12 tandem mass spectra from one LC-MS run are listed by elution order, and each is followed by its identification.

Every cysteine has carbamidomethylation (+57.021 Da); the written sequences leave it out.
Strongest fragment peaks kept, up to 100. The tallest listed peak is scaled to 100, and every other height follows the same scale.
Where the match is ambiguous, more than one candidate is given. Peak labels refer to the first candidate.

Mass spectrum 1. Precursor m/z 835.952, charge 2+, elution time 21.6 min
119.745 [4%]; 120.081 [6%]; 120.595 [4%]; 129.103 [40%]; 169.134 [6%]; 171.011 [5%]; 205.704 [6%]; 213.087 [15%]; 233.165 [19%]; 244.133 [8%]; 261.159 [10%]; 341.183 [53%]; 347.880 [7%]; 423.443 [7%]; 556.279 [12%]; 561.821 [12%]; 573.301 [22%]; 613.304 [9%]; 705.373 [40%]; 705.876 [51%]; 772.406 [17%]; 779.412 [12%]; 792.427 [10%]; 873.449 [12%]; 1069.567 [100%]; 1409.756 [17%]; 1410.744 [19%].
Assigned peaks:
120.08 → immonium F
213.09 → PD internal
233.17 → a2
244.13 → DK internal
261.16 → b2
341.18 → PDK internal
556.28 → y5-NH3
573.30 → y5
705.37 → y13++
705.88 → y13++ 13C
772.41 → y7
873.45 → y8
1069.57 → y10
1409.76 → y13
Ranked matches:
- IFPDKPVTAQPAETR at M+1, 90%
Formula: C75H120N20O23

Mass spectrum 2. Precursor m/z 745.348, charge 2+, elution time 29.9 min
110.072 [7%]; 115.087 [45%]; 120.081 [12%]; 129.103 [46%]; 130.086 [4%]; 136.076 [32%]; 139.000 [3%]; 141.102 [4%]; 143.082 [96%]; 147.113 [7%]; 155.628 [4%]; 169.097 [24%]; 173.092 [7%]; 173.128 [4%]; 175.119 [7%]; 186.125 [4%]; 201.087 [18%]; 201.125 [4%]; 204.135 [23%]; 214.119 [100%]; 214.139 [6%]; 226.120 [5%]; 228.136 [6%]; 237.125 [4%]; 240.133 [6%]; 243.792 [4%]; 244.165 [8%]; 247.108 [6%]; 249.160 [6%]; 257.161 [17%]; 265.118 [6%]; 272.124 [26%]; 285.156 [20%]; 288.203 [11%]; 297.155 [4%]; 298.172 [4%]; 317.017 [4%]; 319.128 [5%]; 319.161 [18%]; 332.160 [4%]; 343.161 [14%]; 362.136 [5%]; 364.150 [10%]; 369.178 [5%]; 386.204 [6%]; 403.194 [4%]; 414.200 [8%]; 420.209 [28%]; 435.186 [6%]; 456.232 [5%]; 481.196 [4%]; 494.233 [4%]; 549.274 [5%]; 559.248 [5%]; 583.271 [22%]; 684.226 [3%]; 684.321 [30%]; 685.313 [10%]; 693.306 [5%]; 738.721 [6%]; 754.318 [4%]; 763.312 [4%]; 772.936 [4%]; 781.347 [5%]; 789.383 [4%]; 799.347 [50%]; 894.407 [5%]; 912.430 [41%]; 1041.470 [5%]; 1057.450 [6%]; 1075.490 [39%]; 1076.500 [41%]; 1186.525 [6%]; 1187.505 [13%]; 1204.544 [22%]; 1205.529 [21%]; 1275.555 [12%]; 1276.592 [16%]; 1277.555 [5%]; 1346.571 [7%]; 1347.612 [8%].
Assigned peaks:
115.09 → a2
129.10 → y1-H2O
130.09 → y1-NH3
136.08 → immonium Y
143.08 → b2
147.11 → y1
173.09 → AE-CO internal
186.13 → a3
201.09 → AE internal
204.14 → y2
214.12 → b3
237.13 → TY-CO internal
247.11 → TY-H2O internal
257.16 → a4
265.12 → TY internal
272.12 → AAE internal
285.16 → b4
319.16 → y3
343.16 → AAAE internal
364.15 → AEY internal
386.20 → a5
414.20 → b5
420.21 → y4
435.19 → AAEY internal
481.20 → DTYT internal
559.25 → b6-H2O
583.27 → y5
684.32 → y6
799.35 → y7
912.43 → y8
1075.49 → y9
1076.50 → y9 13C
1186.53 → y10-H2O
1187.51 → y10-NH3
1204.54 → y10
Ranked matches:
- AAAAEYLDTYTDGK at M+1, 99%
Formula: C65H97N15O25; Source protein: Pyruvate:ferredoxin oxidoreductase (nifJ, B0MBA7); Organism: Anaerostipes caccae

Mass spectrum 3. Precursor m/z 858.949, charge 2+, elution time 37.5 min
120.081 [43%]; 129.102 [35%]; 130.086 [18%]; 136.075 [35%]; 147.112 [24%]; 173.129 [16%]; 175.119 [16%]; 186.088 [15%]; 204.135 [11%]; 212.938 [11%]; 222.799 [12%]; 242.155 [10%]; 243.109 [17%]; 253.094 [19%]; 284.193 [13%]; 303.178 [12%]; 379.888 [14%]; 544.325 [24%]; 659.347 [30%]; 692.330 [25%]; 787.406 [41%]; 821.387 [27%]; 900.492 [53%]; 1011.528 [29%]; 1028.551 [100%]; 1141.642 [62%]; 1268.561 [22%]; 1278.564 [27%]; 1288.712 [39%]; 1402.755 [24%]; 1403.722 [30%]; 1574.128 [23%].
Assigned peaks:
120.08 → immonium F
175.12 → y1
186.09 → b2
243.11 → NQ internal
303.18 → y2
544.33 → y4
659.35 → y5
787.41 → y6
900.49 → y7
1011.53 → y8-NH3
1028.55 → y8
1141.64 → y9
1288.71 → y10
1402.76 → y11
Ranked matches:
- ANQNFIQLQDQLQR at M+1, 99%
Formula: C73H118N24O24; Source protein: LemA family protein (ANACAC_02983, B0MHM1); Organism: Anaerostipes caccae

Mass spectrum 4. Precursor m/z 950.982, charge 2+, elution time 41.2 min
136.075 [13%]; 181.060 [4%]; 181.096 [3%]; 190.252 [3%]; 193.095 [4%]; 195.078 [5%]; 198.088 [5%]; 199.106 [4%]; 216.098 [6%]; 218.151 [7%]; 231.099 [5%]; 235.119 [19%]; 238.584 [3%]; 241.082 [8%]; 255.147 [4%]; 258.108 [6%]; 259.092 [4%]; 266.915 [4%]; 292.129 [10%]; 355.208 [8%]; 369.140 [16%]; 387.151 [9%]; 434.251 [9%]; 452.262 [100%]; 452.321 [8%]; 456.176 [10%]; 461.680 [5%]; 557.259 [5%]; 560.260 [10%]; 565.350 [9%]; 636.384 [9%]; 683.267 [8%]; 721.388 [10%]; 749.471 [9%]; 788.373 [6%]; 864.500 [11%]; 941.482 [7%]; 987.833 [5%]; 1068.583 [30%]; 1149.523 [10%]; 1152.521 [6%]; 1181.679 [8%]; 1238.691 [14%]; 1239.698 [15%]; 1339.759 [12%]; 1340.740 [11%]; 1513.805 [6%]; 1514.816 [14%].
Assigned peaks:
198.09 → QS-H2O internal
216.10 → QS internal
218.15 → y2
231.10 → a2
235.12 → PH internal
241.08 → b2-H2O
258.11 → EQ internal
259.09 → b2
355.21 → y3
369.14 → b3-H2O
387.15 → b3
434.25 → y4-H2O
452.26 → y4
456.18 → b4-H2O
565.35 → y5
636.38 → y6
749.47 → y7
864.50 → y8
941.48 → precursor-H2O++
1068.58 → y10
1181.68 → y11
1238.69 → y12
1239.70 → y12 13C
1339.76 → y13
1513.81 → y15
1514.82 → y15 13C
Ranked matches:
- EEQSSTGLGFDIAIPHAK at M+1, 99%
Formula: C83H130N22O29; Source protein: PTS system fructose-specific EIIABC component (fruA, B0MEG1); Organism: Anaerostipes caccae

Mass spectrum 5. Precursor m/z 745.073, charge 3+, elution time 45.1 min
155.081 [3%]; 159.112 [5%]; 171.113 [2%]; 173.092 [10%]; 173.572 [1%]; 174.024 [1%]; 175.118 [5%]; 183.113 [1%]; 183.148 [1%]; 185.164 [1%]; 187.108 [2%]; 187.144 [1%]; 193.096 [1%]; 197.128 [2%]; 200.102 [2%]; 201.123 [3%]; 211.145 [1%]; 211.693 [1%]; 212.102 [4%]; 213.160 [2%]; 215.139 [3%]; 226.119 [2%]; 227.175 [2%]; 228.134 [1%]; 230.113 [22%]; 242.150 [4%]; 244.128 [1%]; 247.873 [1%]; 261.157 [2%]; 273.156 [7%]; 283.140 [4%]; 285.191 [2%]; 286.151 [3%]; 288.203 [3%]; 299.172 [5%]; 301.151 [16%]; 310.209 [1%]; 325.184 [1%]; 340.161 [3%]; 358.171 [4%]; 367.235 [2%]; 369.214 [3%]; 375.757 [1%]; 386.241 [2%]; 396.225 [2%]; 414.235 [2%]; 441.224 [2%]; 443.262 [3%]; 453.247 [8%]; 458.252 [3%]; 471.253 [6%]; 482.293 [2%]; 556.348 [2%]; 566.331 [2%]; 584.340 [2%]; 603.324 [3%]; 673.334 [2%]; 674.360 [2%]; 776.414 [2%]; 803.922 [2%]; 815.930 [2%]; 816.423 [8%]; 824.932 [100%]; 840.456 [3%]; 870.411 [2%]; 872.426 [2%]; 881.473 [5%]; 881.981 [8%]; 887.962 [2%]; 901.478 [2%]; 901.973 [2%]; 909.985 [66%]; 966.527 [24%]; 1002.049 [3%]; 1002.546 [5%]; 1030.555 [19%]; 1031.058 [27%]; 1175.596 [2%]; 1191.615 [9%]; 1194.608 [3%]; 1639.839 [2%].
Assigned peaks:
155.08 → b2-H2O
171.11 → IG internal
173.09 → b2
175.12 → y1
183.15 → IP-CO internal
200.10 → AQ internal
211.15 → IP internal
212.10 → b3-H2O
226.12 → SGV-H2O internal
230.11 → b3
242.15 → GAI internal
244.13 → SGV internal
273.16 → a4
283.14 → b4-H2O
286.15 → y2-NH3
299.17 → GAIG internal
301.15 → b4
358.17 → GTAQ internal
386.24 → a5
396.23 → b5-H2O
414.24 → b5
443.26 → a6
453.25 → b6-H2O
458.25 → PGFR internal
471.25 → b6
556.35 → a7
566.33 → b7-H2O
584.34 → b7
603.32 → y6
674.36 → y13++
815.93 → y16-H2O++
816.42 → y16-NH3++
824.93 → y16++
881.47 → y17++
881.98 → y17++ 13C
901.48 → y18-NH3++
901.97 → y18-NH3++ 13C
909.99 → y18++
966.53 → y19++
1002.05 → y20++
1002.55 → y20++ 13C
1030.56 → y21++
1031.06 → y21++ 13C
1191.62 → y12
Ranked matches:
- TAGAIGIPGFRPSGVFTAGTAQR at M+1, 99%
Formula: C99H158N30O29; Source protein: Pyridine nucleotide-disulfide oxidoreductase (HMP0721_2297, E6MJW2); Organism: Pseudoramibacter alactolyticus

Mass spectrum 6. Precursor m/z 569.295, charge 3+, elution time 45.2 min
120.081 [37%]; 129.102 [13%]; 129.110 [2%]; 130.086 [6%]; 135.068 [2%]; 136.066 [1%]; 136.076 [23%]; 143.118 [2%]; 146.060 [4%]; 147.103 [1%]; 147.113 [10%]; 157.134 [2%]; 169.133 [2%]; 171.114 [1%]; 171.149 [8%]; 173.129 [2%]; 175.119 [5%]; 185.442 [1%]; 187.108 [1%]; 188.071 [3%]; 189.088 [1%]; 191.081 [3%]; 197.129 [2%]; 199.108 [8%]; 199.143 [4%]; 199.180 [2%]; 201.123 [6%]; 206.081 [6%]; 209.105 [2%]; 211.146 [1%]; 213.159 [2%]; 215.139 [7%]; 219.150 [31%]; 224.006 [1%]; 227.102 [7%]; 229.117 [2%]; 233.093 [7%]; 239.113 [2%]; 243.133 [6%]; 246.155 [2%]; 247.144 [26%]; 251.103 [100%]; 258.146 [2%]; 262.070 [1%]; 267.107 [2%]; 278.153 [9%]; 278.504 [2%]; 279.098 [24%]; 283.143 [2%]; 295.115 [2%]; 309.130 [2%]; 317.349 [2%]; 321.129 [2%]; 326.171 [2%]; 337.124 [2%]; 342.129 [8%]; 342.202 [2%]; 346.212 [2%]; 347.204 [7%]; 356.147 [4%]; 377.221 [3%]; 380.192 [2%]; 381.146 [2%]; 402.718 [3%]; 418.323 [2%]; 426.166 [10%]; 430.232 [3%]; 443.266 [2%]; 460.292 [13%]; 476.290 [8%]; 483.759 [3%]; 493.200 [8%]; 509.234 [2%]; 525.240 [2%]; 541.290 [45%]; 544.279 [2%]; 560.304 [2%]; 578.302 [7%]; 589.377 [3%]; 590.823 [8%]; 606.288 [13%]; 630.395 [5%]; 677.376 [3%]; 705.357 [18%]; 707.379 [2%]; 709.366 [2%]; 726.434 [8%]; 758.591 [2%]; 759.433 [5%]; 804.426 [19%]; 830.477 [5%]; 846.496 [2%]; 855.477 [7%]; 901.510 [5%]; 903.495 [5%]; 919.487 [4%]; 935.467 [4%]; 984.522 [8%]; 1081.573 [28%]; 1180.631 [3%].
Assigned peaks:
120.08 → immonium F
129.10 → y1-H2O
130.09 → y1-NH3
136.08 → immonium Y
147.11 → y1
169.13 → VP-CO internal
171.15 → VV-CO internal
197.13 → VP internal
199.11 → PE-CO internal
199.14 → VV internal
213.16 → IV internal
219.15 → FV-CO internal
227.10 → PE internal
239.11 → EH-CO internal
247.14 → FV internal
251.10 → a2
267.11 → EH internal
278.15 → y2
279.10 → b2
326.17 → VPE internal
346.21 → FVV internal
356.15 → PEE internal
377.22 → y3
380.19 → EHI internal
426.17 → b3
443.27 → FVVP internal
476.29 → y4
483.76 → y8-H2O++
493.20 → PEEH internal
509.23 → EEHI internal
525.24 → b4
541.29 → y9++
589.38 → y5
590.82 → y10++
606.29 → b5-H2O
705.36 → b12-H2O++
726.43 → y6
855.48 → y7
984.52 → y8
1081.57 → y9
1180.63 → y10
Ranked matches:
- DYFVVPEEHIVVMK at M+1, 99%
Formula: C80H121N17O22S; Source protein: Glutamine--fructose-6-phosphate aminotransferase [isomerizing] (glmS, B0MBM7); Organism: Anaerostipes caccae

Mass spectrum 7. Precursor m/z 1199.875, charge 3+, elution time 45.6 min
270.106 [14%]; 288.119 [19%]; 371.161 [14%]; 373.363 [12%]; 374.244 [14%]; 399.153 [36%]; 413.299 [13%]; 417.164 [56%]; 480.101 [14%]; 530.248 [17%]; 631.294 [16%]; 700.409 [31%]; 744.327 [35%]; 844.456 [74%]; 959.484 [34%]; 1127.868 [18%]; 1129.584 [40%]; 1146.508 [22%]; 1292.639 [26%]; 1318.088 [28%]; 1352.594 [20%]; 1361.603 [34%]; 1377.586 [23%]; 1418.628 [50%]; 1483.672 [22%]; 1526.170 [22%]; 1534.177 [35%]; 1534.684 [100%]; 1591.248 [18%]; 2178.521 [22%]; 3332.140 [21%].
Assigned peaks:
270.11 → b3-H2O
288.12 → b3
374.24 → y3
399.15 → b4-H2O
417.16 → b4
530.25 → b5
631.29 → b6
700.41 → y6
744.33 → b7-H2O
844.46 → y8
959.48 → y9
1129.58 → y11
1146.51 → y20++
1292.64 → y12
1318.09 → y23++
1352.59 → y24-H2O++
1361.60 → y24++
1418.63 → b13-H2O
1483.67 → y26++
1534.18 → y27++
1534.68 → y27++ 13C
Ranked matches:
- ADTEITMLSLDDMDDRDETHYGLN[+0.9840]GSPTQVQK at M+1, 90%
Formula: C148H234N40O60S2; Source protein: Electron transfer flavoprotein small subunit (ANACAC_01351, B0MCQ9); Organism: Anaerostipes caccae

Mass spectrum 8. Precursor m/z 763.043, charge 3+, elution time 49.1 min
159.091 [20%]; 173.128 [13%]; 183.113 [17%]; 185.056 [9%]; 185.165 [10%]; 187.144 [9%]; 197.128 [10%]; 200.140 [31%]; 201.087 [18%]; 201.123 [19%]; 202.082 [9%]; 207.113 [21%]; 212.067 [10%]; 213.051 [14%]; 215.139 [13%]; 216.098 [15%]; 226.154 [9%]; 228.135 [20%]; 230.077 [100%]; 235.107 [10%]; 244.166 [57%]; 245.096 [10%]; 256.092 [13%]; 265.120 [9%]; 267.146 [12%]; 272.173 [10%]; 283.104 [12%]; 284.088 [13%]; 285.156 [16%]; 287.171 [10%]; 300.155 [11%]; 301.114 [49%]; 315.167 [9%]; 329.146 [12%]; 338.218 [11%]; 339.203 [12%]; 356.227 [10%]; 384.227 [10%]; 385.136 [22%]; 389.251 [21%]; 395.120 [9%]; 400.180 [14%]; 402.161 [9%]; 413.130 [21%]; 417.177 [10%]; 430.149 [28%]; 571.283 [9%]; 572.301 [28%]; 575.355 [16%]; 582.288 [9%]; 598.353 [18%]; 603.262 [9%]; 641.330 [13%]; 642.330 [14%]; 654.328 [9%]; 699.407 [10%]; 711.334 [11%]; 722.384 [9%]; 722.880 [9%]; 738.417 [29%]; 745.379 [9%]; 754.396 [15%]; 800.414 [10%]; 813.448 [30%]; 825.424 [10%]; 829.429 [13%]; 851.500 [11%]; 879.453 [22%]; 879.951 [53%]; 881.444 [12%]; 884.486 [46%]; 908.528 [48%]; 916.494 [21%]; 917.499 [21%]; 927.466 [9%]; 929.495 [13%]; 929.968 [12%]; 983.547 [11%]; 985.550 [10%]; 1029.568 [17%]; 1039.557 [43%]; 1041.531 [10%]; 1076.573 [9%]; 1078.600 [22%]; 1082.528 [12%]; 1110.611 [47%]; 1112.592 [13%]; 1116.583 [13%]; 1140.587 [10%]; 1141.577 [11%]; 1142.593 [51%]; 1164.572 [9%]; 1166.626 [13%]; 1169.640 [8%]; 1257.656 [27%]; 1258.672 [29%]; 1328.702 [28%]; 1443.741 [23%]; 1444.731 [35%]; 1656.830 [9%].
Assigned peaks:
202.08 → a2
212.07 → b2-H2O
213.05 → b2-NH3
216.10 → TGG internal
230.08 → b2
283.10 → b3-H2O
284.09 → b3-NH3
300.16 → AEV internal
301.11 → b3
315.17 → VTGG internal
329.15 → GGVD internal
389.25 → y3
402.16 → a4
413.13 → b4-NH3
430.15 → b4
575.36 → y5
738.42 → y6
800.41 → y15++
851.50 → y7
879.45 → y17++
879.95 → y17++ 13C
908.53 → y8
1039.56 → y9
1110.61 → y10
1257.66 → y11
1328.70 → y12
1443.74 → y13
1656.83 → y16
Ranked matches:
- DNAEVTGGVDAFAMGIYSVNKK at M+1, 99%
Formula: C99H156N26O34S; Source protein: Basic membrane protein (ANACAC_00400, B0MA26); Organism: Anaerostipes caccae

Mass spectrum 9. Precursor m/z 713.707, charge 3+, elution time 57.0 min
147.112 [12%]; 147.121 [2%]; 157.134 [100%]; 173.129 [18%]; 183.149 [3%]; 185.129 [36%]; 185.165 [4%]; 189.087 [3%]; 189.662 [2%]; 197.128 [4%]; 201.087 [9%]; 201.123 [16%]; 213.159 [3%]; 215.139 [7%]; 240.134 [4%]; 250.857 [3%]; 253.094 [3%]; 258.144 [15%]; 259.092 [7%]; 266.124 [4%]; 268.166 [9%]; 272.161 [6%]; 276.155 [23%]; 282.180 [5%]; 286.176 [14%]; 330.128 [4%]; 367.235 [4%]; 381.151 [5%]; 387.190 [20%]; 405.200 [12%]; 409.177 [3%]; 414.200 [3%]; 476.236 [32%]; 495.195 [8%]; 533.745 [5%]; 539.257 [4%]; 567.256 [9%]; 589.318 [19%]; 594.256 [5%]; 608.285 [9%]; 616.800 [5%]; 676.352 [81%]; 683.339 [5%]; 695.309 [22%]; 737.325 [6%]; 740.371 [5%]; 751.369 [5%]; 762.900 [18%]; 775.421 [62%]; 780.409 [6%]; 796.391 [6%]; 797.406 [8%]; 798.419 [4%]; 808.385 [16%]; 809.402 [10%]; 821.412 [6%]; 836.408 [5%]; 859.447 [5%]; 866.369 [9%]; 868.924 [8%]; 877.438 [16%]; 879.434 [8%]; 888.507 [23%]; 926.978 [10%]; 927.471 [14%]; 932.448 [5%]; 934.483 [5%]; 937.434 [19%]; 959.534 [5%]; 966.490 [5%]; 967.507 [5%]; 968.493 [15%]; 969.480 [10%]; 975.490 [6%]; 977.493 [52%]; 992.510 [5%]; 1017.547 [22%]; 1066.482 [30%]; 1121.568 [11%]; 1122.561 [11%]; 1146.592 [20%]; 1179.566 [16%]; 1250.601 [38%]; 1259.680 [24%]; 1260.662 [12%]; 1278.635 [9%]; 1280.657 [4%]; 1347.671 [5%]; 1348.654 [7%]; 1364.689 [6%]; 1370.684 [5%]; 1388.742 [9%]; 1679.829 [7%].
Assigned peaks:
147.11 → y1
157.13 → a2
173.13 → TV-CO internal
185.13 → b2
185.17 → IV-CO internal
197.13 → IT-H2O internal
201.09 → AE internal
201.12 → TV internal
213.16 → IV internal
215.14 → IT internal
253.09 → DH internal
258.14 → y2-H2O
259.09 → EE internal
266.12 → HQ internal
268.17 → b3-H2O
272.16 → SLA internal
276.16 → y2
286.18 → b3
330.13 → AEE internal
367.24 → b4-H2O
381.15 → DHQ internal
387.19 → y3-H2O
405.20 → y3
476.24 → y4
495.20 → NDHQ internal
589.32 → y5
616.80 → b11-H2O++
676.35 → y6
751.37 → b7
762.90 → y13++
775.42 → y7
868.92 → y15-NH3++
877.44 → y15++
879.43 → b8
888.51 → y8
926.98 → y16++
927.47 → y16++ 13C
968.49 → y17-H2O++
975.49 → b9-NH3
977.49 → y17++
992.51 → b9
1017.55 → y9
1121.57 → b10
1146.59 → y10
1250.60 → b11
1259.68 → y11
Ranked matches:
- AITVNDHQLEEIVSLAEEK at M+1, 99%
Formula: C92H152N24O34; Source protein: Oxidoreductase, NAD-binding domain protein (ANACAC_03606, B0MJ01); Organism: Anaerostipes caccae

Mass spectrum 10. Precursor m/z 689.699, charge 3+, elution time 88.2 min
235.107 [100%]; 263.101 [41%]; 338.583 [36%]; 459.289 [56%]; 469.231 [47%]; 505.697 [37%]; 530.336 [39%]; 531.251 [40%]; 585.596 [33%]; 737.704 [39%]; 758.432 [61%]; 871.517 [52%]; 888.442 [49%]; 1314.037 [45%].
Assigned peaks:
235.11 → a2
263.10 → b2
459.29 → y4
758.43 → y7
871.52 → y8
Ranked matches:
- DFTPEEISYLLDLAAQLK at M+1, 90%
Formula: C95H148N20O31; Source protein: Ornithine carbamoyltransferase (argF, B0M9C8); Organism: Anaerostipes caccae

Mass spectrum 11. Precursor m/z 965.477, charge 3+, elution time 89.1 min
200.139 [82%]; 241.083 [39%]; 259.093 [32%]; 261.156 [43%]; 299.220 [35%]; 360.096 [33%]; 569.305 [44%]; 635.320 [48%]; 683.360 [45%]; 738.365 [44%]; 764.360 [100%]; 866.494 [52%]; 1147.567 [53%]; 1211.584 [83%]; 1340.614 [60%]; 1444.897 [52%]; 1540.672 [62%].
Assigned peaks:
200.14 → a2
241.08 → EE-H2O internal
259.09 → EE internal
261.16 → y2
635.32 → y5
683.36 → b6
764.36 → y6
1147.57 → y10-CH4SO
1211.58 → y10
1340.61 → y11
1540.67 → y13
Ranked matches:
- NLPNMIGQLTSALAEEGYNIENM[+15.9949]LNK at M+1, 90%
Formula: C123H201N33O43S2; Source protein: D-3-phosphoglycerate dehydrogenase (pdxB, B0MCE6); Organism: Anaerostipes caccae

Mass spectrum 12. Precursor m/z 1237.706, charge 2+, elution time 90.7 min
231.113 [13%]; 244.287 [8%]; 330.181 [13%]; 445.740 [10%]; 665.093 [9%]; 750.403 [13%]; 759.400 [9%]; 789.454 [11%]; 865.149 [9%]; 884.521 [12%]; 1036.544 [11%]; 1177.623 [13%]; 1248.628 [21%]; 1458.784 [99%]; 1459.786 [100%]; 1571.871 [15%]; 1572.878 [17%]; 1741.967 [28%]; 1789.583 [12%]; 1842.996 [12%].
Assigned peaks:
231.11 → b2-H2O
330.18 → b3-H2O
750.40 → y6
789.45 → b8
884.52 → b9-H2O
1177.62 → y11
1248.63 → y12
1458.78 → y14
1459.79 → y14 13C
1571.87 → y15
1572.88 → y15 13C
1741.97 → y17
Ranked matches:
- FTVLTAVGLLPIAAAGIDIDEFVK at M+1, 90%
Formula: C117H189N25O33; Source protein: Glucose-6-phosphate isomerase (pgi, B0MH85); Organism: Anaerostipes caccae

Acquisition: Species listed for the study: Anaerostipes caccae and Pseudoramibacter alactolyticus. Conditions of this sample: material: cells; time: mid-exponential phase. Digestion of the proteins employed trypsin. Instrument = Q Exactive; fragmentation = HCD.